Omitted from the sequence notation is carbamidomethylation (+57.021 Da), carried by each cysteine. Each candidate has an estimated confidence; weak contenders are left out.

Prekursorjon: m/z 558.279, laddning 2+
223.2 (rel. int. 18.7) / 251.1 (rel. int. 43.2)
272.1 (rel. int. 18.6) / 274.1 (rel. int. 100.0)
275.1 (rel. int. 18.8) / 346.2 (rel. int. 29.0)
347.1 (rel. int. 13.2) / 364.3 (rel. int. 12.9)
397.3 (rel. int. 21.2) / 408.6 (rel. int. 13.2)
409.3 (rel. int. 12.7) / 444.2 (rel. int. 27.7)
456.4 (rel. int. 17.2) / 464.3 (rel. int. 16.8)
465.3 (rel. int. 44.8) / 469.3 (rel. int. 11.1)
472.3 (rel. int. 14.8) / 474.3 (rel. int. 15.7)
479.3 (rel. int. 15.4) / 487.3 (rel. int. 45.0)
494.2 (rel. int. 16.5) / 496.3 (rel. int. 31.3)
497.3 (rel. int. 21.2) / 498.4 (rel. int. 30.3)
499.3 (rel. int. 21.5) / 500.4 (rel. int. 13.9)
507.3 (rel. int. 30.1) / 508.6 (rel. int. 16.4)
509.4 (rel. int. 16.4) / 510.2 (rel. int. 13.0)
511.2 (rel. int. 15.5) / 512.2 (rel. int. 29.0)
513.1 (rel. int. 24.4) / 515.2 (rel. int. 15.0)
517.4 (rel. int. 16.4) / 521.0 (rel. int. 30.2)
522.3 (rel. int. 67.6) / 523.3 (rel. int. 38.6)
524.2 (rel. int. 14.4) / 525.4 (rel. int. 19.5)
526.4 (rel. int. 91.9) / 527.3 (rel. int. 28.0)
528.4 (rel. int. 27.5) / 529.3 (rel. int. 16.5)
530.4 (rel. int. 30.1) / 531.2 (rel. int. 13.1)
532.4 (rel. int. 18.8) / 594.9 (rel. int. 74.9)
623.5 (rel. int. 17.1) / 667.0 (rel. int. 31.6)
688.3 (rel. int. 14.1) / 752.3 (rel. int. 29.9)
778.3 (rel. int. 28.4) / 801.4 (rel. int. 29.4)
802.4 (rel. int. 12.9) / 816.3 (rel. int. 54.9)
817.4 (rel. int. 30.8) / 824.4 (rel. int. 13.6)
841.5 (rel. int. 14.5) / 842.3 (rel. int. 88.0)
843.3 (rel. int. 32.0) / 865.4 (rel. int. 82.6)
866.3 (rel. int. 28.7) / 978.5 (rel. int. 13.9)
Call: HLLSM[Oxidation]EDVR
Est. probability: 0.95
Elemental formula: C46H78N14O16S
Matched intensity: 27%
Source protein: Uncharacterized protein (TCDM_01305, V5BUH4)
Location: 343-351
Observed mass: 1114.543 Da
Residues whose order the peaks leave open: S4-D7, V8-R9
Interpreted peaks: 274.1 -> y2; 752.3 -> y6; 865.4 -> y7; 978.5 -> y8; 251.1 -> b2; 364.3 -> b3; 842.3 -> b7; 346.2 -> b3-H2O; 824.4 -> b7-H2O; 223.2 -> a2; 843.3 -> b7 isotope; 866.3 -> y7 isotope

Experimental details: Species: Trypanosoma cruzi Dm28c. Sample details: strain: Dm28c; treatment: pull-down bait TcSub2. Digestion was done with trypsin. Instrument used: LTQ Orbitrap XL ETD. Fragment m/z values are accurate only to about 0.5.